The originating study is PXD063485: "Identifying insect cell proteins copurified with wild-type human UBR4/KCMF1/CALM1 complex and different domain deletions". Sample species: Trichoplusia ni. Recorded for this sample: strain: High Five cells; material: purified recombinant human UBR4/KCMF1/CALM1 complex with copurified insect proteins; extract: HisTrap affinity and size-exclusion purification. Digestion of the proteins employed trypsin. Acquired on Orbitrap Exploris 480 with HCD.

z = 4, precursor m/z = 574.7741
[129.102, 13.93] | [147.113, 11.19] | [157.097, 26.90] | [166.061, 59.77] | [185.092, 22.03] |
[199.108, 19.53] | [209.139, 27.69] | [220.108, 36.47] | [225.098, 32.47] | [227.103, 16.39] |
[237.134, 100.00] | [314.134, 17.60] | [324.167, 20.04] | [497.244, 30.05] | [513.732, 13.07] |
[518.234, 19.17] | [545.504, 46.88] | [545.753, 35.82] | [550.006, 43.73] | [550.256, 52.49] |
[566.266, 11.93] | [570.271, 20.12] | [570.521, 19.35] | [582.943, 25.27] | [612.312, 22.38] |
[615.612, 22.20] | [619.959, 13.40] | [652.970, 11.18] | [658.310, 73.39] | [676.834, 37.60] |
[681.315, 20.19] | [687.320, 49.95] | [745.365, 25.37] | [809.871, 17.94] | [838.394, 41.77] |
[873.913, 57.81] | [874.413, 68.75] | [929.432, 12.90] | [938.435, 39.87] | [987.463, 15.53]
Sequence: VHSPEAGEHEC[Carbamidomethyl]VLC[Carbamidomethyl]RTRMK
Conf.: 0.99
Monoisotopic mass: 2295.0671 Da; Mass error: +0.1 ppm; Intensity explained: 74%; Source protein: Zinc finger protein 77-like (LOC113497930, A0A7E5VZM4); Position in protein: 189-207; Species: Trichoplusia ni; Stretches of unproven order: G7-E8, C11-M18
Identified fragments: 129.102 y1-H2O; 147.113 y1; 157.097 int(SP-CO); 185.092 int(SP); 199.108 int(PE-CO); 209.139 a2; 225.098 int(HS); 227.103 int(PE); 237.134 b2; 314.134 int(SPE); 324.167 b3; 497.244 y11^3; 550.006 y18^4; 550.256 b5; 570.271 p-H2O^4; 570.521 p-NH3^4; 582.943 y14^3; 612.312 y9^2; 658.310 y16^3; 676.834 y10^2; 687.320 y17^3; 745.365 y11^2; 838.394 y13^2; 873.913 y14^2; 874.413 y14^2+i; 929.432 y15-H2O^2; 938.435 y15^2